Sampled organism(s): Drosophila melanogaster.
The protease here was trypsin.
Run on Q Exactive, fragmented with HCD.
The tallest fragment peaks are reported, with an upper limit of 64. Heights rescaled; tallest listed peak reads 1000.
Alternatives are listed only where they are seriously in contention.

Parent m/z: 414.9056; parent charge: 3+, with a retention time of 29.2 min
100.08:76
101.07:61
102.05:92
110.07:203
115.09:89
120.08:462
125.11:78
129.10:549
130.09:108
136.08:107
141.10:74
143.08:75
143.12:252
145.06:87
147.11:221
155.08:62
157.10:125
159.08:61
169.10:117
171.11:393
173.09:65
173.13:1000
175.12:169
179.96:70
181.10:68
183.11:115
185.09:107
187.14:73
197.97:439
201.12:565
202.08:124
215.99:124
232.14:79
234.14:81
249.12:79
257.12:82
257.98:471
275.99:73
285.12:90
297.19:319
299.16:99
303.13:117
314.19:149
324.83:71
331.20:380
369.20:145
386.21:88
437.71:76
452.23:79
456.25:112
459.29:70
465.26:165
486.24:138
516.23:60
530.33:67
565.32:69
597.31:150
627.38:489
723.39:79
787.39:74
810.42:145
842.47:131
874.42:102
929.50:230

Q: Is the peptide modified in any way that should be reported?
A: No modification to report.

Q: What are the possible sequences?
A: LSISGGTPAKPSK (confidence 0.99)

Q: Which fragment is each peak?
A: 173.13 a2, 201.12 b2, 129.10 y1-H2O, 627.38 y6, 331.20 y3, 297.19 int PAK, 929.50 y10, 147.11 y1, 465.26 y10^2, 314.19 y6^2, 842.47 y9, 157.10 y3-H2O^2, 202.08 int SGG, 303.13 int SGGT, 183.11 b2-H2O, 456.25 y10-H2O^2, 130.09 y1-NH3, 234.14 y2, 459.29 y4, 565.32 y12^2, 530.33 y5

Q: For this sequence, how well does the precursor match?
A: Taking 414.9066 as the calculated m/z, the error equals -2.4 ppm.

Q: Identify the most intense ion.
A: Peak m/z 173.13 -> a2: the first 2 residues (LS), charge 1+, minus CO.

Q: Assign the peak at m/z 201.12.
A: At m/z 201.12 the ion is b2, which denotes the first 2 residues (LS), charge 1+.